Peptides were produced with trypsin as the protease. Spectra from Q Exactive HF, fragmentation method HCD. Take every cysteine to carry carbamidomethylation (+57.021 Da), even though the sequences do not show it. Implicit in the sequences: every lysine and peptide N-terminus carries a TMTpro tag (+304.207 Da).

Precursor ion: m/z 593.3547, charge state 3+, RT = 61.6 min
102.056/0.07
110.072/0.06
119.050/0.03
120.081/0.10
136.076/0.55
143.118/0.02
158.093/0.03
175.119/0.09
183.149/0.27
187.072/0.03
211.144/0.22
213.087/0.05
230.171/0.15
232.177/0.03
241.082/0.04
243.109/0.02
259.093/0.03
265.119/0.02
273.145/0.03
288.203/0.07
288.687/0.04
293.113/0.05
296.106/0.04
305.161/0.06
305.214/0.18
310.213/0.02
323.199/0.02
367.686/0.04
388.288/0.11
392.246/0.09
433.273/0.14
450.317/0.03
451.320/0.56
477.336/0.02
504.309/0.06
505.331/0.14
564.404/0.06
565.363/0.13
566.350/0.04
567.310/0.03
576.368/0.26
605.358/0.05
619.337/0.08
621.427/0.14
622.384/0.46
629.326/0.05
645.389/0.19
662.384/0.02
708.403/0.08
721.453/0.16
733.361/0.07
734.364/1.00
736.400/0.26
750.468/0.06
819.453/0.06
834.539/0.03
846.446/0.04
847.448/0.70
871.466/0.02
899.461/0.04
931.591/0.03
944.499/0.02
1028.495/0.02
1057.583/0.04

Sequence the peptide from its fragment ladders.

The precursor's neutral mass is 1777.042 Da, given m/z 593.3547 and charge 3+.

y series, read from the C-terminus, beginning at water plus a proton (19.018):
y1 451.320: +432.302 = K(+304.21)
y2 565.363: +114.043 = N
y3 622.384: +57.021 = G
y4 721.453: +99.069 = V
y5 834.539: +113.086 = L/I
y6 931.591: +97.052 = P
From the final y ion to the full peptide (MH+): 846.46 = an unassigned stretch

b series (read from the N-terminus; start 1.007, a proton):
b1 433.273: +432.266 = Q with the terminal +304.21
b2 504.309: +71.036 = A
b3 619.337: +115.028 = D
b4 734.364: +115.027 = D
b5 847.448: +113.084 = L/I
b6 944.499: +97.051 = P
b7 1057.583: +113.084 = L/I

QADDLPLVGNK, calculated mass 1777.023 Da, is the peptide that was matched. These steps cannot tell L from I.

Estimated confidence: 90%
Interpreted peaks: 451.320 y1 | 565.363 y2 | 622.384 y3 | 721.453 y4 | 834.539 y5 | 931.591 y6 | 433.273 b1 | 504.309 b2 | 619.337 b3 | 734.364 b4 | 847.448 b5 | 944.499 b6 | 1057.583 b7 | 605.358 y3-NH3 | 819.453 a5 | 183.149 int LP-CO | 187.072 int AD | 211.144 int LP | 310.213 int PLV | 305.214 cleaved tag